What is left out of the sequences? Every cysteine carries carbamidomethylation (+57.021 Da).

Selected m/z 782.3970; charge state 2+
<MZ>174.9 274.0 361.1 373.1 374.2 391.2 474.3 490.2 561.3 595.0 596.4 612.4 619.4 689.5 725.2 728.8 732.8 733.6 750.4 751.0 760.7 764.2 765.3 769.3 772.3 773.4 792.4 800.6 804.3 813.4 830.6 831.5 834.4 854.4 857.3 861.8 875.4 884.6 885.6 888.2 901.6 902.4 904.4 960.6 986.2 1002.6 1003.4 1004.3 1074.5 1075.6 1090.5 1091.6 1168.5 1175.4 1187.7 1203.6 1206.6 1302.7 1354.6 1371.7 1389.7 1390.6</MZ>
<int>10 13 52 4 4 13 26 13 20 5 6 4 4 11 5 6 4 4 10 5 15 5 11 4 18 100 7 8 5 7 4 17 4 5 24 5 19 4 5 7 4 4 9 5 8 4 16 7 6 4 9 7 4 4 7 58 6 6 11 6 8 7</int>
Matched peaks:
- y2 +VR, 274.0
- y3 +S, 361.1
- y4 +I, 474.3
- y5 +S, 561.3
- y6 +Q, 689.5
- y8 +AA, 831.5
- y9 +E, 960.6
- y10 +N, 1074.5
- y12 +EV, 1302.7
- b3 +NFE, 391.2
- b4 +V, 490.2
- b7 +NEA, 804.3
- b8 +A, 875.4
- b9 +Q, 1003.4
- b10 +S, 1090.5
- b11 +I, 1203.6
- b13 +SV, 1389.7
- y8-H2O, 813.4
- b3-H2O, 373.1
- b8-H2O, 857.3
- b13-H2O, 1371.7
- parent-H2O^2, 773.4
- b9 M+1, 1004.3
- y10 M+1, 1075.6
- b10 M+1, 1091.6
- b13 M+1, 1390.6
Best match: NFEVNEAAQSISVR - very high
Chemical formula: C66H106N20O24
Monoisotopic mass: 1562.7689 Da
Explained intensity: 67%
Bond coverage: 12 of 13
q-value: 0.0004
Source protein: YkgJ family cysteine cluster protein (dsmv_2202, S7V3U2)
Protein positions: 251-264
Residues the ladder does not order: N1-F2

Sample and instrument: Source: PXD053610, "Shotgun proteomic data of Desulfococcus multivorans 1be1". Sample origin: Desulfococcus multivorans DSM 2059. Sample conditions: strain: 1be1 (DSM 2059); material: cells; extract: whole-cell lysate, tryptic digest (soluble proteins, shotgun). Protease used: trypsin. Spectrometer: Bruker Daltonics amaZon series. Fragments were measured at unit resolution, so match them within 0.5 m/z.